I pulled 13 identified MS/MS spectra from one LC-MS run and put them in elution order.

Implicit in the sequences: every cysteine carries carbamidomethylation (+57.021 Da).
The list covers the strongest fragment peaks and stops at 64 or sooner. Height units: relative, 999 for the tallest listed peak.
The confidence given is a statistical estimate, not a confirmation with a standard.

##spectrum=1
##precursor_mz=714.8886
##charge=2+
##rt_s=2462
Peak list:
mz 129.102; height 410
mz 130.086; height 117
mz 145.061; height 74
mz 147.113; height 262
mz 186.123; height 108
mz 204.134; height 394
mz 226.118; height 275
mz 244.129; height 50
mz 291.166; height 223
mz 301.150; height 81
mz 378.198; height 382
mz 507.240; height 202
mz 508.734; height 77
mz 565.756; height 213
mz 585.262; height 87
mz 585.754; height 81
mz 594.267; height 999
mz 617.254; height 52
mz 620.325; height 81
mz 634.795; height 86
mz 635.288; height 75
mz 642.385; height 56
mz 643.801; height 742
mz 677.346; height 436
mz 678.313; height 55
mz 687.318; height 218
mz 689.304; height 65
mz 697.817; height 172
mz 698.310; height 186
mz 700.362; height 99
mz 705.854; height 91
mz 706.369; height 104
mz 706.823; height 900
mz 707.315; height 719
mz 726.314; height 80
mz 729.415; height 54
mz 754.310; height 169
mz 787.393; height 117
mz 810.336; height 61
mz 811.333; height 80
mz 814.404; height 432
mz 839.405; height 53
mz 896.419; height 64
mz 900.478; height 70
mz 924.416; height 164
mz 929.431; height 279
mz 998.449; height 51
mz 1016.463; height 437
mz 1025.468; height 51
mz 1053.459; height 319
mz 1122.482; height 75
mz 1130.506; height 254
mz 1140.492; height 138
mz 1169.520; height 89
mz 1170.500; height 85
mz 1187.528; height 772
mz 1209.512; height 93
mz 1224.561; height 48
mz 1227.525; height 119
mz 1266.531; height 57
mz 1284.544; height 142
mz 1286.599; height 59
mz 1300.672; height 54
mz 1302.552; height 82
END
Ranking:
1) KGETLLSPAEQQK - fairly high
Fragment matches:
y1 147.11
y6 700.36
y7 787.39
y8 900.48
y12 1300.67
b2 186.12
b6 642.39
b7 729.42
y1-H2O 129.10
y1-NH3 130.09
precursor-NH3^2 706.37

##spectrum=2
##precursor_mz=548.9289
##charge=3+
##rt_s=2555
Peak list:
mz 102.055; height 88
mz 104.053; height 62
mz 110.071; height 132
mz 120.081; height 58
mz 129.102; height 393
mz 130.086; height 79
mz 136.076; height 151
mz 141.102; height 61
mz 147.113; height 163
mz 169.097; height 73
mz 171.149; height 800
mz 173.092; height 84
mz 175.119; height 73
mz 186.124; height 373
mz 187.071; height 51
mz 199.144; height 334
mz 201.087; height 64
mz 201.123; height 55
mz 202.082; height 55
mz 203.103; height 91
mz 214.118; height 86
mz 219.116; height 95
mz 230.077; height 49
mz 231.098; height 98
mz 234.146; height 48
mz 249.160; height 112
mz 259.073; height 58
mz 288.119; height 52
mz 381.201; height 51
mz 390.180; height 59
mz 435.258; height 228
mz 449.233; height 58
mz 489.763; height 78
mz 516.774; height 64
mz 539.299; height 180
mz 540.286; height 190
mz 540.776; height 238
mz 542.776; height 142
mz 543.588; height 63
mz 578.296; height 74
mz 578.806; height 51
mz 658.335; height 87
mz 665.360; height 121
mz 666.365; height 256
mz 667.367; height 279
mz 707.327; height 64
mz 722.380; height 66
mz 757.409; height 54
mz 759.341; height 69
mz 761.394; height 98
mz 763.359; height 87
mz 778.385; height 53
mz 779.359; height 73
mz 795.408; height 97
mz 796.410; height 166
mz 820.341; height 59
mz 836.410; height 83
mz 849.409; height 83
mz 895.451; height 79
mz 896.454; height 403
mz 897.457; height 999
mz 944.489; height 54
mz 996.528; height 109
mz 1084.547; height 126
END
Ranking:
1) NVEM(+15.99)APTEVVQM(+15.99)HK - high
Fragment matches:
y1 147.11
y5 658.34
y6 757.41
y9 1084.55
y9^2 542.78
y10^2 578.30
b2 214.12
b7 759.34
y1-H2O 129.10
y1-NH3 130.09
y12-H2O^2 707.33
a2 186.12
Imm-E 102.06
Imm-M 104.05
Imm-H 110.07

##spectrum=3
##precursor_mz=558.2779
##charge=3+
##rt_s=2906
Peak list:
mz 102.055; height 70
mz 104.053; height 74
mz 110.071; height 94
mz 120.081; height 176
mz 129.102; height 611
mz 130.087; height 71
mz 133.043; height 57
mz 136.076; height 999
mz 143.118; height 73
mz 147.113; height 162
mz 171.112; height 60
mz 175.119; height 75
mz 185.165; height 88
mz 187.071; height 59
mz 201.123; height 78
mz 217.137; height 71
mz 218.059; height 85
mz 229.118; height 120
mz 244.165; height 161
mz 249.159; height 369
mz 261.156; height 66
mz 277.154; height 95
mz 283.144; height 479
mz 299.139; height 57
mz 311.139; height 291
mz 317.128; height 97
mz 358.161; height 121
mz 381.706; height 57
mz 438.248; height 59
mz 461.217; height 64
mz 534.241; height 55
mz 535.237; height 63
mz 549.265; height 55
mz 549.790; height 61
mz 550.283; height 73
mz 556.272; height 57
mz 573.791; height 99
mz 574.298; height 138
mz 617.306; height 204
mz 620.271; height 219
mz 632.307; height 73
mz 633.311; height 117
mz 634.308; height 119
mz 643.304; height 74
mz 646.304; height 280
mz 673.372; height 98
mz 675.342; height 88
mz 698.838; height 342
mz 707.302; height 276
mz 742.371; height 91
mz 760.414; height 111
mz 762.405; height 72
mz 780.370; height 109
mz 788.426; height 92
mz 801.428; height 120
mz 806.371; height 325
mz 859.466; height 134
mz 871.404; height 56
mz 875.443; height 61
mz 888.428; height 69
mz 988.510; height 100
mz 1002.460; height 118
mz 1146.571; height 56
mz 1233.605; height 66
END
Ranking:
1) LYYSGTEALQDREK - high
Fragment matches:
y1 147.11
y5 675.34
y6 788.43
y7 859.47
y8 988.51
y10 1146.57
y10^2 573.79
y11 1233.61
y11^2 617.31
y12^2 698.84
y13^2 780.37
b2 277.15
y1-H2O 129.10
y1-NH3 130.09
a2 249.16
Imm-E 102.06
Imm-Y 136.08
y10^2+i 574.30

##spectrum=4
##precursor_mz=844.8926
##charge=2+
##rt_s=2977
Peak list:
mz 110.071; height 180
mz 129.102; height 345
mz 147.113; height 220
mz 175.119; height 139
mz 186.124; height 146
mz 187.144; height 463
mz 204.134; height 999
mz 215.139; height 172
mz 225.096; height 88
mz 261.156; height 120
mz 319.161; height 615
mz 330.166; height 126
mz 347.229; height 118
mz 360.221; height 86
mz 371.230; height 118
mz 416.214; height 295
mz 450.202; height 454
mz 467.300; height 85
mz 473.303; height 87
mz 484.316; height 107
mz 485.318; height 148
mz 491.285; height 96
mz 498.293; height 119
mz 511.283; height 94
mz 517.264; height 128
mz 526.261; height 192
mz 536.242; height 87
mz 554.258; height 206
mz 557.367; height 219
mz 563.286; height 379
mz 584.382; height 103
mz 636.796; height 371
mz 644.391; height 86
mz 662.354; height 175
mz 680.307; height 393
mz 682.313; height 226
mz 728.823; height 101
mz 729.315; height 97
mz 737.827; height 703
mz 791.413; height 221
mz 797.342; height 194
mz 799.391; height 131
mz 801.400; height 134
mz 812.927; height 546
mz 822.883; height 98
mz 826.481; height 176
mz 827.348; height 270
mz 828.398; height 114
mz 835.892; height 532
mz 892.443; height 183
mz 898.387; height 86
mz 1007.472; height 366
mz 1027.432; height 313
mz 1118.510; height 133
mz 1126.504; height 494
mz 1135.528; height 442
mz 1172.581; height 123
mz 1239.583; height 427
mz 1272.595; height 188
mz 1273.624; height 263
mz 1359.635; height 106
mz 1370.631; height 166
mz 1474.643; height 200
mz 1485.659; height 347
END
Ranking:
1) TIDSHQDTEVLMDGK - high
Fragment matches:
y1 147.11
y2 204.13
y3 319.16
y4 450.20
y5 563.29
y6 662.35
y8 892.44
y9 1007.47
y10 1135.53
y11 1272.60
y11^2 636.80
y13 1474.64
y13^2 737.83
b2 215.14
b3 330.17
b5 554.26
b6 682.31
b7 797.34
b8 898.39
b9 1027.43
b10 1126.50
b11 1239.58
b12 1370.63
b13 1485.66
y1-H2O 129.10
y2-H2O 186.12
y10-NH3 1118.51
y13-H2O^2 728.82
y13-NH3^2 729.32
b5-H2O 536.24
a2 187.14
a5 526.26
precursor-H2O^2 835.89
internal-SH 225.10
Imm-H 110.07

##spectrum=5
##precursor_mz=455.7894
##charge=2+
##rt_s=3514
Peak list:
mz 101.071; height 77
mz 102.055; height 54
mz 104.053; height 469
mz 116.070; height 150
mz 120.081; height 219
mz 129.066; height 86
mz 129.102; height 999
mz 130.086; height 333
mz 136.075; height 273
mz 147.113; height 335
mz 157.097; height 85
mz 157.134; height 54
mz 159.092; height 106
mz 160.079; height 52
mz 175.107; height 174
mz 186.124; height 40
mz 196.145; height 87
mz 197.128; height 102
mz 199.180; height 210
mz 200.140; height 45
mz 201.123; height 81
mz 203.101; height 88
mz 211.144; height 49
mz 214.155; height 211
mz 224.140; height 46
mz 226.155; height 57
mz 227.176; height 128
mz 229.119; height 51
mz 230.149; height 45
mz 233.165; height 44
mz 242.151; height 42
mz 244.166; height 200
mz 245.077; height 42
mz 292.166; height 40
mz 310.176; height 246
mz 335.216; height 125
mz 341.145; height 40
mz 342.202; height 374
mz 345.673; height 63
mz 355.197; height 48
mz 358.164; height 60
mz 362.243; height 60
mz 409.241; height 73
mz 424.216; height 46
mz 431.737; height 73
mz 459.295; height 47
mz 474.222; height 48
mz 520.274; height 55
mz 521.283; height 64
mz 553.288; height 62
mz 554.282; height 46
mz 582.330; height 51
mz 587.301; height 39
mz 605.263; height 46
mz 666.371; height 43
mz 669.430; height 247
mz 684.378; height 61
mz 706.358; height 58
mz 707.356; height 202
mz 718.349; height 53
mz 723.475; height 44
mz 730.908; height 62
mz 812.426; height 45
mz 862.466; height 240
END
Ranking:
1) QIPLLAQK - fairly high
Fragment matches:
y1 147.11
y4 459.30
y4^2 230.15
y6 669.43
y6^2 335.22
b2 242.15
y1-H2O 129.10
y1-NH3 130.09
b2-H2O 224.14
a1 101.07
a2 214.16

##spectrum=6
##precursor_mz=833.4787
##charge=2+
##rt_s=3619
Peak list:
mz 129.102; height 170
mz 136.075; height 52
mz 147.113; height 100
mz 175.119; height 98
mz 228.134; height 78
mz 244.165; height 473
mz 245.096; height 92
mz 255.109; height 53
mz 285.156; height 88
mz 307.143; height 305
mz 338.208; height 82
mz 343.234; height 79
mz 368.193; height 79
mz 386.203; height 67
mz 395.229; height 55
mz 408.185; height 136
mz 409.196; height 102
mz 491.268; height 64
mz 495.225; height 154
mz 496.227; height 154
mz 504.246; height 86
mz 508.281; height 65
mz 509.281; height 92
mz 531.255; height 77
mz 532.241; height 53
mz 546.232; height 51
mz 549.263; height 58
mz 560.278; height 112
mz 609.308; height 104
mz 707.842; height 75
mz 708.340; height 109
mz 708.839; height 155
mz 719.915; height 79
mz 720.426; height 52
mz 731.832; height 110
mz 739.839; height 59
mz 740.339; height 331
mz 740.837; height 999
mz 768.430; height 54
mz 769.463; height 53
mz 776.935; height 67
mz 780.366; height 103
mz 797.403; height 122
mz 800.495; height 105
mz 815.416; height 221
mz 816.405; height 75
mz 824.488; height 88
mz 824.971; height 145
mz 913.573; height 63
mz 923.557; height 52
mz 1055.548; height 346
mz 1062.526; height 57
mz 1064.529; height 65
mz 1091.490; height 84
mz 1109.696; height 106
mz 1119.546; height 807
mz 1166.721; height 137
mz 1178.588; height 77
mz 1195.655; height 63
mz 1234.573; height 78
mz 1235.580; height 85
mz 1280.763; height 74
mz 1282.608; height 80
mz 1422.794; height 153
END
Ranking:
1) INGTNGPVISEIKVPK - high
Fragment matches:
y1 147.11
y2 244.17
y3 343.23
y7 800.50
y8 913.57
y10 1109.70
y11 1166.72
y12 1280.76
y14^2 719.92
y15^2 776.94
b2 228.13
b3 285.16
b4 386.20
b14 1422.79
y1-H2O 129.10
y15-NH3^2 768.43
b4-H2O 368.19
b11-H2O 1064.53
precursor-NH3^2 824.97
Likely also present: LGNTYPEITQM(+15.99)QTR, 2+, precursor 834.40. Ions: y1 175.12, b5 549.26, y6 780.37, y9 1119.55, y10 1282.61

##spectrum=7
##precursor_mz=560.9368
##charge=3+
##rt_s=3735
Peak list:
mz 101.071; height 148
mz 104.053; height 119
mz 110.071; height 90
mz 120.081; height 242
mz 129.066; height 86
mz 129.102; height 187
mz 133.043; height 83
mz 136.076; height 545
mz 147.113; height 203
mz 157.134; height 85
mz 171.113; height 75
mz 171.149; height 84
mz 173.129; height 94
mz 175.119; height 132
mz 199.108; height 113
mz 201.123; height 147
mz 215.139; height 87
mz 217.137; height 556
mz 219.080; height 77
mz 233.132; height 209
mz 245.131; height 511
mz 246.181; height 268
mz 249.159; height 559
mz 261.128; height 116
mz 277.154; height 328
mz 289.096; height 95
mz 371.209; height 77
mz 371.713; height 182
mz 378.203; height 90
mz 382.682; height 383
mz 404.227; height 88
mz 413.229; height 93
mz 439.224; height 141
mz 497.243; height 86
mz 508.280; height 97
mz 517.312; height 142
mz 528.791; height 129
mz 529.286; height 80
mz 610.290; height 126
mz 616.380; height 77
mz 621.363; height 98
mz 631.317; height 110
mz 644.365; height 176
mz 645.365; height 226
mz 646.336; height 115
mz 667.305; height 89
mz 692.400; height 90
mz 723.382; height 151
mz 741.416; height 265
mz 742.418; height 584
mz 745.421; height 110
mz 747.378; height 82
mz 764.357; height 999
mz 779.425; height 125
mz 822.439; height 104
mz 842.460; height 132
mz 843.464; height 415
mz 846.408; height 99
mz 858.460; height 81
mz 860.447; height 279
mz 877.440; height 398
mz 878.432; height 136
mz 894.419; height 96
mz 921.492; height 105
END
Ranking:
1) AGCVNNATNSAIFDVK - fairly high
Fragment matches:
y1 147.11
y2 246.18
y4 508.28
y5 621.36
y6 692.40
y7 779.43
b2 129.07
b3 289.10
y1-H2O 129.10
a2 101.07
Imm-F 120.08
Imm-C(cam) 133.04
Likely also present: YLTPPSVDVK, 2+, precursor 559.81. Ions: b2 277.15, b3 378.20, y6 644.37, y7 741.42, y8 842.46

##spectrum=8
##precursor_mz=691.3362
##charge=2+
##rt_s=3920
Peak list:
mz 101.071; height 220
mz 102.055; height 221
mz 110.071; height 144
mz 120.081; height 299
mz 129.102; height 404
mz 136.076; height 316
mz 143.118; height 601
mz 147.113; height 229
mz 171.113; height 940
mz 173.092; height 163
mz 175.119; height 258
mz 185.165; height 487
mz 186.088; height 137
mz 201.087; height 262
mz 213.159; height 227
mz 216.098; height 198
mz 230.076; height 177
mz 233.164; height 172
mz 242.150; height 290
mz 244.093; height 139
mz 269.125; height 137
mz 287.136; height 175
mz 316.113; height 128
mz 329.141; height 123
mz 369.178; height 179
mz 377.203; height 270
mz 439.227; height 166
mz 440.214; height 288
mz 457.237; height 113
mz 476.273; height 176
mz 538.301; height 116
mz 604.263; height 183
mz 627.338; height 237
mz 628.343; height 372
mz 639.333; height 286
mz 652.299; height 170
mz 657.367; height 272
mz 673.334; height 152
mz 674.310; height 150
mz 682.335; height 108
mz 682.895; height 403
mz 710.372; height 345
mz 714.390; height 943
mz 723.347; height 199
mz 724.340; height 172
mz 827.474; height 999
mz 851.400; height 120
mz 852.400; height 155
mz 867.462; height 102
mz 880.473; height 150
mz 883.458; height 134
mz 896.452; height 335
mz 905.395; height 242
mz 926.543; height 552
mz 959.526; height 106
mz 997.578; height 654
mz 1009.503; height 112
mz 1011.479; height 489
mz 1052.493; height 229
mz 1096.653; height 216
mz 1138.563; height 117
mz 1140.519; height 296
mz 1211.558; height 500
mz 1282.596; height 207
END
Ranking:
1) VAAEDWAYVTEK - high
Fragment matches:
y1 147.11
y3 377.20
y4 476.27
y5 639.33
y6 710.37
y7 896.45
y8 1011.48
y9 1140.52
y10 1211.56
y11 1282.60
b2 171.11
b3 242.15
y1-H2O 129.10
y7-NH3^2 440.21
a2 143.12
precursor-H2O^2 682.34
internal-AED 316.11
Imm-E 102.06
Imm-Y 136.08
Likely also present: QGTVAVIGPLGNTR, 2+, precursor 691.89. Ions: y1 175.12, b2 186.09, b3 287.14, y6 657.37, y7 714.39, y8 827.47, y9 926.54, y10 997.58, y11 1096.65

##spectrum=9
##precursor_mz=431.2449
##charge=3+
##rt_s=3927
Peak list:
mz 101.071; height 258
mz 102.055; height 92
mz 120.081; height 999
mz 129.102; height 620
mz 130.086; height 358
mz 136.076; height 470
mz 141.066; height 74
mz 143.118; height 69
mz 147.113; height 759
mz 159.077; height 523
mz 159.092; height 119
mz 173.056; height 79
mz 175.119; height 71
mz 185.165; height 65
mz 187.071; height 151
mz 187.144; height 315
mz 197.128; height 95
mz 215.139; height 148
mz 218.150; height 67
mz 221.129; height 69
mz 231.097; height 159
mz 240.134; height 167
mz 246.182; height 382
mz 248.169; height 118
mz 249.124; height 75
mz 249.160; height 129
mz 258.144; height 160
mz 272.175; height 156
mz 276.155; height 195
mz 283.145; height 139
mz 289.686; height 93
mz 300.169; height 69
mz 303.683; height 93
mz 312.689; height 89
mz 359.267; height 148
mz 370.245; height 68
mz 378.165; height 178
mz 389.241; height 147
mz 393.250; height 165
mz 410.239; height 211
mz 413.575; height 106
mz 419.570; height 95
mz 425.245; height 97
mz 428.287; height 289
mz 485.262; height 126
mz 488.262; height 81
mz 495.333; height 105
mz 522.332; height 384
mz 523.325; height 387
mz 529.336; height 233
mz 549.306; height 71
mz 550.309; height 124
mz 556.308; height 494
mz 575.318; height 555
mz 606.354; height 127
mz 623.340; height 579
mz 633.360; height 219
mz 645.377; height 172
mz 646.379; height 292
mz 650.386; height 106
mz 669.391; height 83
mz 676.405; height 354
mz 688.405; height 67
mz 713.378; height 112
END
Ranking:
1) KQLDALTEFVK - high
Fragment matches:
y1 147.11
y2 246.18
y3 393.25
y3^2 197.13
y5 623.34
b3 370.25
b5 556.31
b6 669.39
y1-H2O 129.10
y1-NH3 130.09
b2-NH3 240.13
b2-H2O^2 120.08
precursor-H2O^3 425.25
internal-TEF 378.17
Imm-Q 101.07
Imm-E 102.06

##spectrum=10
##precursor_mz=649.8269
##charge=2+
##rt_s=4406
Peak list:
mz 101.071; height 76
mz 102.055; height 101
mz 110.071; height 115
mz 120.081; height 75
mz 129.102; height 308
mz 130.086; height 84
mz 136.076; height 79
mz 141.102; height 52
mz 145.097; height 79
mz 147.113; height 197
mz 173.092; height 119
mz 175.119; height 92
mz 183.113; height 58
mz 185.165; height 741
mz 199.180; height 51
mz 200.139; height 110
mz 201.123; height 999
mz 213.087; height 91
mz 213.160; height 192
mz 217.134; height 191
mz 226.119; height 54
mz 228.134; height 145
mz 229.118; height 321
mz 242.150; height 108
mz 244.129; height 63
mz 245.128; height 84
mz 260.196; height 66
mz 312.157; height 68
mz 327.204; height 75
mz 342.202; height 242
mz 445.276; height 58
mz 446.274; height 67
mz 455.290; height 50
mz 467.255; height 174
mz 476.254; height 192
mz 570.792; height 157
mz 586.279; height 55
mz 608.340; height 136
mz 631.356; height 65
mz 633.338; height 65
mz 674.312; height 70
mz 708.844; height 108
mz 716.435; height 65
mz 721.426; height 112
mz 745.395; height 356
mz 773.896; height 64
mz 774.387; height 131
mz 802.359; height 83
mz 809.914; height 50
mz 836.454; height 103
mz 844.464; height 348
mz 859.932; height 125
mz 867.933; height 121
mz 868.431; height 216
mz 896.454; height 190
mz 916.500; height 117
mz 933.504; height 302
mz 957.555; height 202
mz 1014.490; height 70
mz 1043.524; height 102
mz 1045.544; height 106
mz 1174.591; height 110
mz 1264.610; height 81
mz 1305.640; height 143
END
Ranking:
1) GTPFGTYVPTMK - fairly high
Fragment matches:
y1 147.11
y4 476.25
y8 896.45
y9 1043.52
y10^2 570.79
y1-H2O 129.10
y1-NH3 130.09
a3 228.13
Imm-F 120.08
Imm-Y 136.08
Likely also present: VINLDKDSEPDIYNAIK, 3+, precursor 649.67. Ions: b2 213.16, y2 260.20, b3 327.20, y4 445.28, y5 608.34, y6 721.43, y7 836.45, y8 933.50, y11 1264.61

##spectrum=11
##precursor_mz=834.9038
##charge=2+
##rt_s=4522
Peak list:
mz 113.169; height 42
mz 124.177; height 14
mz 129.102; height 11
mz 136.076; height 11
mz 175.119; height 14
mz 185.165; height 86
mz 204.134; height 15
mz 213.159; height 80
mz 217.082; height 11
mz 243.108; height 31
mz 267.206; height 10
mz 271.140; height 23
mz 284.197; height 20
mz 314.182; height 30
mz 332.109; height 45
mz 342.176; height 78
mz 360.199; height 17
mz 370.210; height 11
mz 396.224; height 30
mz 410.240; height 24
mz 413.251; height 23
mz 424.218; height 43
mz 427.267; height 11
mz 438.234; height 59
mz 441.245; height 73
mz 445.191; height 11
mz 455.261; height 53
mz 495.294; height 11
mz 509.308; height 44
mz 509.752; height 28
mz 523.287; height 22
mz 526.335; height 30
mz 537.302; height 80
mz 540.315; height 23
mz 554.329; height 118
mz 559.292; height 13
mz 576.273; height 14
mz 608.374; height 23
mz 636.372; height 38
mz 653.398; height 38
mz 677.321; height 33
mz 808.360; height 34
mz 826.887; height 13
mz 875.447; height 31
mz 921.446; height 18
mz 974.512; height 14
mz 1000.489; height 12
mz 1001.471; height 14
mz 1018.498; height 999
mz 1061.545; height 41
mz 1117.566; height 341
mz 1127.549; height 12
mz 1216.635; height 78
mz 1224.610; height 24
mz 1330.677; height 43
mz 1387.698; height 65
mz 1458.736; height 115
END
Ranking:
1) SEDLYSVSQDDLIGK - fairly high
Fragment matches:
y2 204.13
y8 875.45
y9 974.51
y10 1061.55
y11 1224.61
b2 217.08
b3 332.11
b4 445.19
y1-H2O 129.10
Imm-Y 136.08

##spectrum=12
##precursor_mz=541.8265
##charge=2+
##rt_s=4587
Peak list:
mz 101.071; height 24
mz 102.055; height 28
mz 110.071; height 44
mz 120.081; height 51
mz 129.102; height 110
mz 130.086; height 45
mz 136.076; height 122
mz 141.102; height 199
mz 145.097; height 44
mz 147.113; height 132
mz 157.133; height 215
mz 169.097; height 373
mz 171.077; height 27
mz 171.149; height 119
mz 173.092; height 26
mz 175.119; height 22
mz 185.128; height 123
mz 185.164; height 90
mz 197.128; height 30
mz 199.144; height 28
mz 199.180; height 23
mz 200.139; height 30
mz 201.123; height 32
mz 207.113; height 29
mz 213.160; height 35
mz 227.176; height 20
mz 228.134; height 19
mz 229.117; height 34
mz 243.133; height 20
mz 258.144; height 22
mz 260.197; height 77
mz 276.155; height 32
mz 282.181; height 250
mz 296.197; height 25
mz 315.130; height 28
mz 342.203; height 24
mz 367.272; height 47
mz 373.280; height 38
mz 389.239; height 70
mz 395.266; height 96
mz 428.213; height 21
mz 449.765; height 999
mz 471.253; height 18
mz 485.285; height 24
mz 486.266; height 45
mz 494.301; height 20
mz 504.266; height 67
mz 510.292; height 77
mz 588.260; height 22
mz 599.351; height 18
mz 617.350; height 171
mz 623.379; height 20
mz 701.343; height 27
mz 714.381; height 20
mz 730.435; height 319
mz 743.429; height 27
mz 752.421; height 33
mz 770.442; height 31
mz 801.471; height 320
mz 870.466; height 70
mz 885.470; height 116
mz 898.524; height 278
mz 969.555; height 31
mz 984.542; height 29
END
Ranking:
1) LAPAILDLEK - high
Fragment matches:
y1 147.11
y2 276.16
y3 389.24
y4 504.27
y5 617.35
y6 730.44
y7 801.47
y8 898.52
y8^2 449.77
y9 969.56
y9^2 485.29
b2 185.13
b3 282.18
y1-H2O 129.10
y1-NH3 130.09
y2-H2O 258.14
a2 157.13
internal-AP-CO 141.10
internal-AP 169.10
internal-IL-CO 199.18
internal-LD-CO 201.12
internal-IL 227.18
internal-LD 229.12
internal-LE 243.13
internal-ILD 342.20
internal-PAIL 395.27
internal-PAILD 510.29
internal-PAILDL 623.38
Imm-E 102.06

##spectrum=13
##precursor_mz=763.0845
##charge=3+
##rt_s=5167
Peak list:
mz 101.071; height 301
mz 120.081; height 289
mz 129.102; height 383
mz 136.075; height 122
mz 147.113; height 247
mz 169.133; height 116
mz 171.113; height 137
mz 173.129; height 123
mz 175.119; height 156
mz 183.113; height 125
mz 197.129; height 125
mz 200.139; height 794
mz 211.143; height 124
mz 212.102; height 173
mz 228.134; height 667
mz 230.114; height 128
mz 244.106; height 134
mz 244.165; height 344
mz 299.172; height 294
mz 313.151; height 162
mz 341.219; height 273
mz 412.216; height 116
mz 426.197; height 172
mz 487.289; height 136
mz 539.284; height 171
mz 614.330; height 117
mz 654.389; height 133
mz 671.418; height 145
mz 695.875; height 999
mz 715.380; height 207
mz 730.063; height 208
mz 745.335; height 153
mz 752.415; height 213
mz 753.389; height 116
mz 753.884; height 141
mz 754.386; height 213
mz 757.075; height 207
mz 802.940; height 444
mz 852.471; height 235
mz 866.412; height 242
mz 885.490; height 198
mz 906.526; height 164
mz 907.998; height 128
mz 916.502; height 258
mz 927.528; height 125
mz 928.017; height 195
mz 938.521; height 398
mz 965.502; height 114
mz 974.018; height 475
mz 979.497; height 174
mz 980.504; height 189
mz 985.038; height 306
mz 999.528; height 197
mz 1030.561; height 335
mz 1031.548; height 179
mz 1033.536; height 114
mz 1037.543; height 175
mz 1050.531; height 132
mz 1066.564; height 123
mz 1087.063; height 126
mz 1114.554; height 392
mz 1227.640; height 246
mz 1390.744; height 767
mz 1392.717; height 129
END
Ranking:
1) NLIDQVTIPAGVLKTNQSYGR - fairly high
Fragment matches:
y1 175.12
y9 1066.56
y13 1390.74
y13^2 695.88
y14^2 752.42
y15^2 802.94
y16^2 852.47
y17^2 916.50
y18^2 974.02
y19^2 1030.56
b2 228.13
b3 341.22
y17-NH3^2 908.00
y18-NH3^2 965.50
b18-NH3^2 938.52
a2 200.14
precursor-H2O^3 757.08
internal-IP 211.14
Imm-Q 101.07
Imm-Y 136.08
Likely also present: IGKLDNGLTYYIR, 2+, precursor 763.42. Ions: b2 171.11, y4 614.33, y5 715.38, y8 999.53, y9 1114.55, y10 1227.64

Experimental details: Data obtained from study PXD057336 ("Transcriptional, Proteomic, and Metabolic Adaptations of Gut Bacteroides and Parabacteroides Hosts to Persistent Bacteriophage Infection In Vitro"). Enzyme used for proteolysis: trypsin. Spectra from Orbitrap Exploris 480, fragmentation method HCD.